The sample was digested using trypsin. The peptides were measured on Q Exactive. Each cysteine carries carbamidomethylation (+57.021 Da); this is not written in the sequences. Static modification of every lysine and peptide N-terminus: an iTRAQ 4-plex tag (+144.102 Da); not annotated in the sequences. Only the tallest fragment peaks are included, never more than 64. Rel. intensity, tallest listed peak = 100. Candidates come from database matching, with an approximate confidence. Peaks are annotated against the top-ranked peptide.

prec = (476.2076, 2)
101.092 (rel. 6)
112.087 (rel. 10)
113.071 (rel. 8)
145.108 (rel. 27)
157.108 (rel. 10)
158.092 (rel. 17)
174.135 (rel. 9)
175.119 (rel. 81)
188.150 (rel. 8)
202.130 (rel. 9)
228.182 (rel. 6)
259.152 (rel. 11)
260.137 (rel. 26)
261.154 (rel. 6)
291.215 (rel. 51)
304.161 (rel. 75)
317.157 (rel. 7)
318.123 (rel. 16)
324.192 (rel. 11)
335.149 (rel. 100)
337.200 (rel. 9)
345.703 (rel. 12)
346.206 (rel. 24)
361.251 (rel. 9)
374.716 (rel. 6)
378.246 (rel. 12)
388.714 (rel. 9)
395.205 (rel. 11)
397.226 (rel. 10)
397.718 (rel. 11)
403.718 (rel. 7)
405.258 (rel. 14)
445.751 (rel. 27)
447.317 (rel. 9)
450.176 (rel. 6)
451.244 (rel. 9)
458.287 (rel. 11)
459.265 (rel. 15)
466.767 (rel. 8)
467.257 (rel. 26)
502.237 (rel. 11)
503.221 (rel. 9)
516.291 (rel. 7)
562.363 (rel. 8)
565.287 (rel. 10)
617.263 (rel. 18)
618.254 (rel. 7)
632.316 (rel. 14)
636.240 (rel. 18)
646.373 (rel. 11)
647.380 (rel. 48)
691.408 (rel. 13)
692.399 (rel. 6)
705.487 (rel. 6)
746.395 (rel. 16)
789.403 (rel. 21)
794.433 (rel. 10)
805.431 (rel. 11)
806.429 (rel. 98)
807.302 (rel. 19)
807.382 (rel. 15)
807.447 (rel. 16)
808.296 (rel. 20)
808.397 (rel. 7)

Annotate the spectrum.
immonium R-17: 112.087
cleaved tag: 145.108
y1-18: 157.108
y1-17: 158.092
a1: 174.135
y1: 175.119
b1: 202.130
y2-17: 318.123
y2: 335.149
y3: 450.176
b4: 502.237
b5: 617.263
y5: 636.240

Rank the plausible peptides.
  GNGEDCR (confident)

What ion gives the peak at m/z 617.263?
The peak at m/z 617.263 is assigned to b5, which represents the first 5 residues (GNGED), charge 1+.

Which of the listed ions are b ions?
b1, b4 and b5.

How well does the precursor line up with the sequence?
Error in ppm: +0.9 (calculated m/z 476.2072).